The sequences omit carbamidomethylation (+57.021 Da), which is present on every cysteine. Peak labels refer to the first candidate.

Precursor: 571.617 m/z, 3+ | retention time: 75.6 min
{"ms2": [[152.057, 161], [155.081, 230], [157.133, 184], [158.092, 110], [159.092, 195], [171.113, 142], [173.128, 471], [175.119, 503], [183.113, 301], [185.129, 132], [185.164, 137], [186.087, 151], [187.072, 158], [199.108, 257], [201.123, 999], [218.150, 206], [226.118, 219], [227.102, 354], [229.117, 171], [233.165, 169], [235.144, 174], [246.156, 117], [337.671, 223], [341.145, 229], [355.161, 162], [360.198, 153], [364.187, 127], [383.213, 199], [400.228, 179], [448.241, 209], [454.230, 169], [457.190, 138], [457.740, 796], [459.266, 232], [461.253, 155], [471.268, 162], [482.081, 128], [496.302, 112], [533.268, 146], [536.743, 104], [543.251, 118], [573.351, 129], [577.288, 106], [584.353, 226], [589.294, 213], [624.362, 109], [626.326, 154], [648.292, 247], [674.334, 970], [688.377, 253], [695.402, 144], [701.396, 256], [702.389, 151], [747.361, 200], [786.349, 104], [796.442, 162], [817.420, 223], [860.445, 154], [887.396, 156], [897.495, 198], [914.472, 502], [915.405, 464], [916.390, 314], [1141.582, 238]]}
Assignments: 218.150 y2 +AK; 448.241 y4 +TE; 674.334 y6 +PE; 337.671 y6^2+; 201.123 b2 +TV; 364.187 b3 +Y; 183.113 b2-H2O; 173.128 a2; 457.190 int. PETE
Top hit: TVYVNGEYLPETEAK, highly likely
Modified residues: none; Molecular formula: C77H117N17O27; Backbone bonds with an ion: 5 of 14; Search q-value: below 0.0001; From protein: Probable branched-chain-amino-acid aminotransferase (SPO3604, Q5LMF9); Measured neutral mass: 1711.829 Da; Stretches of unproven order: T1-V2, V4-L9, P10-E11, T12-E13, A14-K15
Looks chimeric with: IAM[+15.9949]KLPEDVELVNAR (3+), giving 175.119 y1; 185.129 b2; 246.156 y2; 360.198 y3; 459.266 y4; 701.396 y6; 1141.582 y10

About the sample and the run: Species listed for the study: Alteromonas macleodii and Ruegeria pomeroyi DSS-3. Cleaved with trypsin. Mass spectrometer: Orbitrap Fusion.